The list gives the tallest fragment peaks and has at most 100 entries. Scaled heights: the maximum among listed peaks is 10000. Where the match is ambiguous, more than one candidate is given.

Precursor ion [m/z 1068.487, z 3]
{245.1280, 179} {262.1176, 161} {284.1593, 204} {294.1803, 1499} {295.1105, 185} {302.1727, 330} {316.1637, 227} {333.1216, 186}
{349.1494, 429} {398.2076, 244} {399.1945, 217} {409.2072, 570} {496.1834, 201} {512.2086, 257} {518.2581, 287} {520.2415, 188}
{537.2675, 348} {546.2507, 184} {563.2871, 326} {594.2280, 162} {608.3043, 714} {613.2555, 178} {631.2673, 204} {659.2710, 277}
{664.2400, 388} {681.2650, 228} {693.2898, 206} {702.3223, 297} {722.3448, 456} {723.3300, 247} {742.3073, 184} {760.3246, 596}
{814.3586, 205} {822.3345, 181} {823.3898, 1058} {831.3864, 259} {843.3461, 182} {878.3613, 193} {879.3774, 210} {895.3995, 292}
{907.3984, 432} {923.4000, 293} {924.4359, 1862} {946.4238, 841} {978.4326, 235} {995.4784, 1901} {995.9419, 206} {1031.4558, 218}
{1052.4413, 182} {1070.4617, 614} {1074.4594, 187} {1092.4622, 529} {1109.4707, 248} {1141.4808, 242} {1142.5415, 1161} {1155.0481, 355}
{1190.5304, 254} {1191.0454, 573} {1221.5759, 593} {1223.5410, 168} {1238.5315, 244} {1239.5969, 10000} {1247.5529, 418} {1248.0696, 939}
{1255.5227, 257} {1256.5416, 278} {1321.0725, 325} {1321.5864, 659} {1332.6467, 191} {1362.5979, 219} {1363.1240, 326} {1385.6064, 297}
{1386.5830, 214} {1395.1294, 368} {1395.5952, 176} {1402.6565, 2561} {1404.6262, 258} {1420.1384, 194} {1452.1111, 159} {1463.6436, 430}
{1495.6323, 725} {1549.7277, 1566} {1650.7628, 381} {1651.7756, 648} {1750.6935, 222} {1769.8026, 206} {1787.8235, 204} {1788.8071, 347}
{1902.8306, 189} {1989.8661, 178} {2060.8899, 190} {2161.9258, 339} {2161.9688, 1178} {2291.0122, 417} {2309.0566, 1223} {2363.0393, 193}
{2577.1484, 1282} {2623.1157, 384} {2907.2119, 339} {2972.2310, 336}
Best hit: TLSNFM[Oxidation]NAFTASDHTFYPFATTNAQDFK (0.99)
Elemental formula: C145H203N35O46S | Explained intensity: 72% | Protein: Presequence protease, mitochondrial (SMACR_03968, A0A8S9A362) | Protein's organism: Sordaria macrospora | Observed mass: 3202.439 Da | Stretches of unproven order: T1-S3, N4-F5, T10-A11, F27-K28
Annotated peaks:
245.1280 → int PF
262.1176 → int NF
284.1593 → b3-H2O
294.1803 → y2
295.1105 → int FM[Oxidation]
302.1727 → b3
316.1637 → int PFA
333.1216 → int M[Oxidation]NA
349.1494 → int SNF
398.2076 → b4-H2O
399.1945 → b4-NH3
409.2072 → y3
496.1834 → int SNFM[Oxidation]
518.2581 → int PFATT
520.2415 → y4-NH3
537.2675 → y4
546.2507 → b5-NH3
563.2871 → b5
608.3043 → y5
693.2898 → b6-NH3
722.3448 → y6
823.3898 → y7
878.3613 → b8-NH3
895.3995 → b8
907.3984 → y8-NH3
924.4359 → y8
995.4784 → y9
1031.4558 → b18^2+
1142.5415 → y10
1155.0481 → y20^2+
1190.5304 → y21^2+
1191.0454 → b21^2+
1221.5759 → y11-H2O
1239.5969 → y11
1247.5529 → y22^2+
1321.0725 → y23^2+
1385.6064 → y24-H2O^2+
1402.6565 → y12
1549.7277 → y13
1650.7628 → y14
1651.7756 → y14 M+1
1769.8026 → y15-H2O
1787.8235 → y15
1902.8306 → y16
1989.8661 → y17
2161.9688 → y19
2291.0122 → y20-H2O
2309.0566 → y20
2363.0393 → b21-H2O
2577.1484 → y23-CH4SO
2623.1157 → y23-H2O
2972.2310 → y26-NH3

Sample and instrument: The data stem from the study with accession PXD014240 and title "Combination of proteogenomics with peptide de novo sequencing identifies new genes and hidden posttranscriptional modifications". Sample from Sordaria macrospora. Conditions of this sample: strain: R19027 (wild type); genotype: wild type; genome: PRJNA391581; material: mycelium; time: 7 days; medium: BMM liquid medium; method: trypsin digestion, pH 8. Protease for the digest: trypsin.